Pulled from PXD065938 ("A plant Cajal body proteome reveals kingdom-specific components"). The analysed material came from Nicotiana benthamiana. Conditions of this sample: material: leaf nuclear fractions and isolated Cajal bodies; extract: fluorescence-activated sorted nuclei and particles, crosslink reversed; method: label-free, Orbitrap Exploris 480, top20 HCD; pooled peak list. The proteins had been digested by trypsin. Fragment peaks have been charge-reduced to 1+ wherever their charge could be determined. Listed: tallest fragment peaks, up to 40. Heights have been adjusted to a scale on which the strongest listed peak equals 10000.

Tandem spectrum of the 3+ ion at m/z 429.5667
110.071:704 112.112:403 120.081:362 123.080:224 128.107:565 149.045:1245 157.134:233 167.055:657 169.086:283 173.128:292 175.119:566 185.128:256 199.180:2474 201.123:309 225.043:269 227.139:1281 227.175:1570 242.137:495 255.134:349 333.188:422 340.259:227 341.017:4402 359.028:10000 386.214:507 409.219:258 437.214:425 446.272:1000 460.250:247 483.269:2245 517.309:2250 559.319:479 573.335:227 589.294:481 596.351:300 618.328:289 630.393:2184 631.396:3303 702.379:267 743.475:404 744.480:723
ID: (+26.02)-DLLDAHIPPGGR, probability 0.70; alternatively anything else, probability 0.30
Neutral mass: 1285.678 Da
Peak labels: y1 (175.119) | y4 (386.214) | y5 (483.269) | y5²⁺ (242.137) | y6 (596.351) | b2 (255.134) | a2 (227.139) | imm. H (110.071)